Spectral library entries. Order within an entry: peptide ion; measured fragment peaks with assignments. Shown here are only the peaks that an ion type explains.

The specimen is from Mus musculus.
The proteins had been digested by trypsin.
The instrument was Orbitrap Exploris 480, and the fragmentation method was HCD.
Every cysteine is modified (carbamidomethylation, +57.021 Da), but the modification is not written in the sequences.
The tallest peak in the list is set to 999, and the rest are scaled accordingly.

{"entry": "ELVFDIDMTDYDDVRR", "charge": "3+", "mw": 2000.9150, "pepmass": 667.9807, "mz": [120.081, 136.076, 175.119, 215.139, 225.123, 243.134, 412.206, 585.763, 643.274, 699.816, 757.330, 814.401, 830.869], "i": [732, 999, 309, 252, 51, 159, 98, 171, 88, 167, 139, 64, 163], "assignment": ["F immonium", "Y immonium", "y(1)", "a(2)", "b(2)-H2O", "b(2)", "y(6)++", "y(9)++", "y(10)++", "y(11)++", "y(12)++", "b(7)-H2O", "y(13)++"]}
Conf.: firm, 99%

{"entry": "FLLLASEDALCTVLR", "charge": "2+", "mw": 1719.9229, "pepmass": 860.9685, "mz": [120.081, 157.133, 175.119, 185.129, 199.180, 201.123, 227.175, 233.165, 261.159, 374.244, 488.320, 648.350, 832.480, 947.503, 1076.540, 1163.573, 1234.611, 1347.693, 1460.772], "i": [925, 94, 287, 82, 317, 174, 244, 624, 999, 401, 87, 186, 347, 308, 237, 874, 934, 394, 157], "assignment": ["F immonium", "internal LA-CO", "y(1)", "internal LA", "internal LL-CO", "internal TV", "internal LL", "a(2)", "b(2)", "b(3)", "y(4)", "y(5)", "y(7)", "y(8)", "y(9)", "y(10)", "y(11)", "y(12)", "y(13)"]}
Conf.: firm, 99%

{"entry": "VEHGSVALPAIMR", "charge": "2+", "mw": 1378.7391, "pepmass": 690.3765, "mz": [110.071, 175.119, 195.088, 201.123, 249.097, 267.108, 282.120, 282.180, 348.167, 366.177, 381.189, 423.197, 492.220, 510.230, 567.316, 570.301, 576.321, 587.333, 591.286, 609.296, 680.335, 700.417, 771.454, 870.524, 939.546, 957.555, 1014.575, 1151.634], "i": [897, 249, 298, 86, 63, 125, 78, 50, 76, 251, 53, 74, 76, 86, 146, 91, 453, 415, 50, 48, 85, 177, 446, 218, 47, 388, 999, 112], "assignment": ["H immonium", "y(1)", "internal HG", "a(2)", "internal EH-H2O", "internal EH", "internal HGS", "internal ALP", "b(3)-H2O", "b(3)", "internal HGSV", "b(4)", "b(5)-H2O", "b(5)", "y(11)-H2O++", "y(5)-NH3", "y(11)++", "y(5)", "b(6)-H2O", "b(6)", "b(7)", "y(6)", "y(7)", "y(8)", "y(9)-H2O", "y(9)", "y(10)", "y(11)"]}
Conf.: firm, 99%

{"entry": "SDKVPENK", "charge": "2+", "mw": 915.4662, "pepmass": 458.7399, "mz": [129.102, 130.087, 147.112, 175.071, 244.129, 261.155, 313.151, 326.170, 331.162, 341.144, 372.184, 412.218, 430.230, 450.233, 470.227, 487.251, 586.321], "i": [999, 110, 143, 57, 127, 238, 61, 41, 69, 66, 38, 90, 200, 410, 47, 478, 126], "assignment": ["y(1)-H2O", "y(1)-NH3", "y(1)", "a(2)", "y(4)++", "y(2)", "b(3)-H2O", "internal VPE", "b(3)", "internal PEN", "y(3)-H2O", "b(4)-H2O", "b(4)", "p-NH3++", "y(4)-NH3", "y(4)", "y(5)"]}
Conf.: firm, 99%